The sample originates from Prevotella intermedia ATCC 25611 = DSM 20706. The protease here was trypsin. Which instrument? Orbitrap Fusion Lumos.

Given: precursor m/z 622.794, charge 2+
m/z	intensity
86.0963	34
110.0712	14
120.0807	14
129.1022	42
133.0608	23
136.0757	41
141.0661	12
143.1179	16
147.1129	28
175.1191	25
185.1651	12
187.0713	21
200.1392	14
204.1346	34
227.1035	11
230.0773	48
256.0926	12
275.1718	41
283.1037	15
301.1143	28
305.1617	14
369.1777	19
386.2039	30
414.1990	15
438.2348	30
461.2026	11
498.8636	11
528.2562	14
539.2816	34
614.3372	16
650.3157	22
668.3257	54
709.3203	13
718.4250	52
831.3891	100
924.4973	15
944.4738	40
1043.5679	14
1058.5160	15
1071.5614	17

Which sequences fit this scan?
1. ADNLYETYAGK, probability 99%

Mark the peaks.
immonium L/I: 86.0963
y1-H2O: 129.1022
immonium Y: 136.0757
y1: 147.1129
b2: 187.0713
y2: 204.1346
int. DN: 230.0773
y3: 275.1718
b3-H2O: 283.1037
b3: 301.1143
a4: 386.2039
b4: 414.1990
y4: 438.2348
y5: 539.2816
y6-H2O: 650.3157
y6: 668.3257
y7: 831.3891
y8: 944.4738
y9: 1058.5160

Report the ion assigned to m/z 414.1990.
The ion b4 accounts for m/z 414.1990: the first 4 residues (ADNL), charge 1+.